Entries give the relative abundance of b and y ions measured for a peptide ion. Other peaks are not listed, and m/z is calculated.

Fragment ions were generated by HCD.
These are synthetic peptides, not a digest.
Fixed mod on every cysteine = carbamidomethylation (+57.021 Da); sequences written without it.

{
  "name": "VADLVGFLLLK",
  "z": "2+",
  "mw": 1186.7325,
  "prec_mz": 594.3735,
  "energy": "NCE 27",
  "data": [[147.113, 0.060, "y1"], [171.113, 0.350, "b2"], [260.197, 0.090, "y2"], [286.140, 0.600, "b3"], [373.281, 0.070, "y3"], [395.265, 0.010, "y7^2"], [399.224, 0.380, "b4"], [486.365, 0.050, "y4"], [498.292, 0.120, "b5"], [555.314, 0.010, "b6"], [633.433, 0.080, "y5"], [690.455, 1.000, "y6"], [702.382, 0.020, "b7"], [789.523, 0.660, "y7"], [815.466, 0.020, "b8"], [902.607, 0.190, "y8"], [928.550, 0.020, "b9"], [1017.634, 0.640, "y9"], [1088.671, 0.210, "y10"]]
}

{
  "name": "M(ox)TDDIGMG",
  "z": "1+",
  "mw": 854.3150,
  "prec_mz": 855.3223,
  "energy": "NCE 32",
  "data": [[207.080, 0.030, "y2"], [249.090, 0.340, "b2"], [264.101, 0.030, "y3"], [364.117, 0.150, "b3"], [377.185, 0.010, "y4"], [479.144, 1.000, "b4"], [592.228, 0.070, "b5"], [649.250, 0.080, "b6"], [780.290, 0.020, "b7"]]
}

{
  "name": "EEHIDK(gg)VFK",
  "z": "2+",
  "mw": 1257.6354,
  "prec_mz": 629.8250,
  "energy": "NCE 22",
  "data": [[147.113, 0.130, "y1"], [294.181, 0.140, "y2"], [396.151, 0.200, "b3"], [500.782, 1.000, "y7^2"], [509.235, 0.170, "b4"], [556.772, 0.130, "b8^2"], [565.304, 0.190, "y8^2"], [635.388, 0.120, "y4"], [750.414, 0.370, "y5"], [863.499, 0.210, "y6"], [965.469, 0.180, "b7"], [1112.537, 0.120, "b8"]]
}

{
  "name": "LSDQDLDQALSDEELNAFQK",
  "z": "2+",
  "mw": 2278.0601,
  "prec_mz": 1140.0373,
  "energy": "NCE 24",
  "data": [[147.113, 0.070, "y1"], [201.123, 0.030, "b2"], [275.171, 0.150, "y2"], [316.150, 0.030, "b3"], [422.240, 0.340, "y3"], [444.209, 0.100, "b4"], [493.277, 0.230, "y4"], [559.236, 0.340, "b5"], [607.320, 0.320, "y5"], [672.320, 0.210, "b6"], [720.404, 0.180, "y6"], [787.347, 0.240, "b7"], [804.381, 0.030, "y14^2"], [849.446, 0.170, "y7"], [915.405, 0.200, "b8"], [978.489, 0.150, "y8"], [982.466, 0.040, "y17^2"], [986.443, 0.370, "b9"], [1039.979, 0.050, "y18^2"], [1083.495, 0.050, "y19^2"], [1093.516, 0.260, "y9"], [1099.527, 0.280, "b10"], [1180.548, 1.000, "y10"], [1186.559, 0.070, "b11"], [1293.632, 0.550, "y11"], [1301.586, 0.050, "b12"], [1364.669, 0.450, "y12"], [1430.628, 0.050, "b13"], [1492.728, 0.210, "y13"], [1559.671, 0.040, "b14"], [1607.755, 0.300, "y14"], [1672.755, 0.040, "b15"], [1720.839, 0.130, "y15"], [1786.798, 0.040, "b16"], [1835.866, 0.070, "y16"], [1857.835, 0.050, "b17"]]
}

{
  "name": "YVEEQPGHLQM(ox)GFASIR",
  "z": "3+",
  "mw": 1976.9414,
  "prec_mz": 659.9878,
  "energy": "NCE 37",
  "data": [[175.119, 0.585, "y1"], [263.139, 1.000, "b2"], [288.203, 0.138, "y2"], [375.235, 0.277, "y3"], [392.182, 0.202, "b3"], [446.272, 0.351, "y4"], [519.774, 0.011, "y9^2"], [521.224, 0.053, "b4"], [588.303, 0.351, "y10^2"], [593.341, 0.138, "y5"], [616.814, 0.128, "y11^2"], [650.362, 0.596, "y6"], [665.340, 0.798, "y12^2"], [793.891, 0.011, "y14^2"], [797.397, 0.170, "y7"], [858.412, 0.053, "y15^2"], [902.422, 0.021, "b16^2"], [925.456, 0.298, "y8"], [1038.540, 0.255, "y9"], [1175.599, 0.043, "y10"], [1232.620, 0.074, "y11"], [1329.673, 0.160, "y12"]]
}

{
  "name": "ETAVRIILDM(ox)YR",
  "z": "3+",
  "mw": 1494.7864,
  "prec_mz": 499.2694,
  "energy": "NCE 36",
  "data": [[175.119, 0.472, "y1"], [338.182, 0.333, "y2"], [485.218, 0.528, "y3"], [548.303, 0.222, "y8^2"], [557.304, 0.083, "b5"], [597.837, 0.278, "y9^2"], [600.245, 0.944, "y4"], [633.355, 0.611, "y10^2"], [670.388, 0.083, "b6"], [683.879, 0.083, "y11^2"], [713.329, 1.000, "y5"], [783.472, 0.083, "b7"], [826.413, 0.139, "y6"], [939.497, 0.028, "y7"]]
}

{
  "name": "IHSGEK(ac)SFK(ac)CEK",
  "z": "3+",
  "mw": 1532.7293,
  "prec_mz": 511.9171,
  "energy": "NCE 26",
  "data": [[147.113, 0.140, "y1"], [251.150, 0.330, "b2"], [276.155, 0.070, "y2"], [303.649, 0.060, "y4^2"], [338.182, 0.050, "b3"], [347.680, 0.340, "b6^2"], [377.184, 0.230, "y5^2"], [391.196, 0.310, "b7^2"], [420.700, 0.170, "y6^2"], [436.186, 0.400, "y3"], [505.752, 0.070, "y7^2"], [524.246, 0.220, "b5"], [549.783, 0.040, "b9^2"], [606.292, 0.960, "y4"], [694.352, 0.260, "b6"], [753.360, 0.670, "y5"], [781.384, 0.340, "b7"], [840.392, 1.000, "y6"], [928.452, 0.060, "b8"]]
}

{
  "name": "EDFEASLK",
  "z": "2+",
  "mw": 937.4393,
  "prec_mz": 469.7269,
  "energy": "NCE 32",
  "data": [[147.113, 0.400, "y1"], [245.077, 0.130, "b2"], [260.197, 0.250, "y2"], [347.229, 0.470, "y3"], [347.692, 0.110, "y6^2"], [392.145, 0.040, "b3"], [418.266, 1.000, "y4"], [547.309, 0.680, "y5"], [694.377, 0.370, "y6"], [809.404, 0.110, "y7"]]
}

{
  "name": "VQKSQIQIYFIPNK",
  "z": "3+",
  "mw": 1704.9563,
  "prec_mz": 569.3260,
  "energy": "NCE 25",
  "data": [[147.113, 0.095, "y1"], [228.134, 0.286, "b2"], [342.706, 0.095, "b6^2"], [358.208, 0.952, "y3"], [391.216, 0.190, "y6^2"], [406.735, 0.476, "b7^2"], [463.277, 0.238, "b8^2"], [471.293, 0.286, "y4"], [544.809, 0.095, "b9^2"], [571.320, 0.143, "b5"], [618.361, 0.571, "y5"], [684.404, 0.190, "b6"], [739.922, 0.714, "y12^2"], [781.424, 1.000, "y6"], [803.951, 0.190, "y13^2"], [812.462, 0.333, "b7"], [894.508, 0.571, "y7"], [925.547, 0.143, "b8"], [1022.567, 0.143, "y8"]]
}

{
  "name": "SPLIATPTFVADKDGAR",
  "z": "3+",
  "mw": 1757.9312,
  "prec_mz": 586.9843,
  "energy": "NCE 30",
  "data": [[175.119, 0.030, "y1"], [185.092, 0.240, "b2"], [273.653, 0.020, "y5^2"], [298.176, 0.410, "b3"], [303.178, 0.130, "y3"], [366.685, 0.030, "y7^2"], [411.260, 0.100, "b4"], [416.220, 0.030, "y8^2"], [418.204, 0.040, "y4"], [482.297, 0.030, "b5"], [489.754, 0.060, "y9^2"], [540.278, 0.050, "y10^2"], [546.299, 0.100, "y5"], [583.345, 0.020, "b6"], [588.804, 1.000, "y11^2"], [639.328, 0.390, "y12^2"], [661.326, 0.090, "y6"], [674.846, 0.530, "y13^2"], [731.388, 0.310, "y14^2"], [732.363, 0.260, "y7"], [787.930, 0.120, "y15^2"], [831.432, 0.140, "y8"], [978.500, 0.080, "y9"], [1079.548, 0.060, "y10"], [1176.601, 0.190, "y11"], [1348.686, 0.020, "y13"]]
}

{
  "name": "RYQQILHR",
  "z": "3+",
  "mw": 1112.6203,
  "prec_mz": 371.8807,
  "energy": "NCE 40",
  "data": [[156.593, 0.090, "y2^2"], [175.119, 1.000, "y1"], [224.619, 0.040, "b3^2"], [312.178, 0.360, "y2"], [320.172, 0.500, "b2"], [345.190, 0.020, "b5^2"], [425.262, 0.350, "y3"], [448.230, 0.420, "b3"], [538.346, 0.060, "y4"], [576.289, 0.130, "b4"]]
}

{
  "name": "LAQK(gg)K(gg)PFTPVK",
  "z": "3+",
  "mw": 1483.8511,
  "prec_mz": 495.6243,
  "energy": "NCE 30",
  "data": [[147.113, 0.260, "y1"], [185.128, 0.240, "b2"], [246.181, 0.050, "y2"], [313.187, 0.040, "b3"], [343.234, 0.590, "y3"], [344.705, 0.180, "y6^2"], [399.235, 0.070, "b5^2"], [444.282, 0.210, "y4"], [465.774, 0.080, "y7^2"], [555.325, 0.110, "b4"], [586.843, 0.110, "y8^2"], [591.350, 0.090, "y5"], [650.872, 0.070, "y9^2"], [686.391, 0.270, "y10^2"], [688.403, 1.000, "y6"], [797.463, 0.050, "b5"], [930.541, 0.060, "y7"]]
}